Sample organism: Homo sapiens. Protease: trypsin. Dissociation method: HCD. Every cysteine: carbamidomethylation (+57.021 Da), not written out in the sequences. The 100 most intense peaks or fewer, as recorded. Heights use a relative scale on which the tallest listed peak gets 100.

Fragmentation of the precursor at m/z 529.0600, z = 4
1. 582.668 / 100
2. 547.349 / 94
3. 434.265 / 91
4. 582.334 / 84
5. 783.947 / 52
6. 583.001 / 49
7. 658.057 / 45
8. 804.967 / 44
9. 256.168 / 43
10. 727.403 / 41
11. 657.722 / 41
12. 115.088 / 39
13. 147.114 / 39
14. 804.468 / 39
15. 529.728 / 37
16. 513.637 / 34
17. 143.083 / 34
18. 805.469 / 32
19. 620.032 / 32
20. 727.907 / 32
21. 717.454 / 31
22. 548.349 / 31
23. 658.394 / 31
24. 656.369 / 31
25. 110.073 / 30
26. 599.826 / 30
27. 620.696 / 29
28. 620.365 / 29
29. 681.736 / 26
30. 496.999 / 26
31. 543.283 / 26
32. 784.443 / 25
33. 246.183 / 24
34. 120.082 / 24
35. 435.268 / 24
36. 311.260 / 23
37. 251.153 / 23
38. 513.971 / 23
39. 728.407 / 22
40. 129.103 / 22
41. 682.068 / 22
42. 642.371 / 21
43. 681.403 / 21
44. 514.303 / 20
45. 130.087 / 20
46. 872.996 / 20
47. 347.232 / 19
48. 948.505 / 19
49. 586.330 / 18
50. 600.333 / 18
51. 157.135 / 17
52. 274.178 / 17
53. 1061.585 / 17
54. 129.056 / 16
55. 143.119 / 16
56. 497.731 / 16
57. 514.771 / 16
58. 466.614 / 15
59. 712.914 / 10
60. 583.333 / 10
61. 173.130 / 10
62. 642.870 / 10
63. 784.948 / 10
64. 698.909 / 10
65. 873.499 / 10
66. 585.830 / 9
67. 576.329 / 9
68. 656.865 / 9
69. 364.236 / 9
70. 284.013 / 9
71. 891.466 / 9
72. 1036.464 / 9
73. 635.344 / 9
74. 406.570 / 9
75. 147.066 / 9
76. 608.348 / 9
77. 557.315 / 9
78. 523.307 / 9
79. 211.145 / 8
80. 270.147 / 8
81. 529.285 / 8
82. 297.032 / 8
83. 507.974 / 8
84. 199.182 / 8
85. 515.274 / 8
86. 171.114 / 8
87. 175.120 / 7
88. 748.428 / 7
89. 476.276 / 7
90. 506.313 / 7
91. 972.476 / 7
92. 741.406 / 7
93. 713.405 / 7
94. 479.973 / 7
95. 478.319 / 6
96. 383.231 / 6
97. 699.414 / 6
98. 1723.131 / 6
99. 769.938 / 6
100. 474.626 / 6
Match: AALLHGETRKTAFGIISTVK
Est. probability: 90%
Chemical formula: C95H161N27O27
Source protein: Ribonuclease P protein subunit p30 (RPP30, P78346)
Organism: Homo sapiens
Neutral mass: 2112.211 Da
Assigned peaks: y1 = 147.114; y2 = 246.183; y3 = 347.232; y4 = 434.265; y5 = 547.349; y5++ = 274.178; y7 = 717.454; y13+++ = 474.626; y15++ = 804.468; y16++ = 872.996; y16+++ = 582.334; y17+++ = 620.032; y18+++ = 657.722; y19+++ = 681.403; b2 = 143.083; b3 = 256.168; b5 = 506.313; b14++ = 727.403; b15++ = 783.947; y1-H2O = 129.103; y1-NH3 = 130.087; a2 = 115.088; a5 = 478.319; internal-GI-CO = 143.119; internal-GI = 171.114; internal-LH = 251.153; internal-LLH = 364.236; imm. H = 110.073; imm. F = 120.082; y4 iso1 = 435.268; y5 iso1 = 548.349; y16+++ iso1 = 582.668; y16+++ iso2 = 583.001; y16+++ iso3 = 583.333; y17+++ iso1 = 620.365; y17+++ iso2 = 620.696; y18+++ iso1 = 658.057; y18+++ iso2 = 658.394; y19+++ iso1 = 681.736; y19+++ iso2 = 682.068; b14++ iso1 = 727.907; b14++ iso2 = 728.407; b15++ iso1 = 784.443; b15++ iso2 = 784.948; y15++ iso1 = 804.967; y15++ iso2 = 805.469; y16++ iso1 = 873.499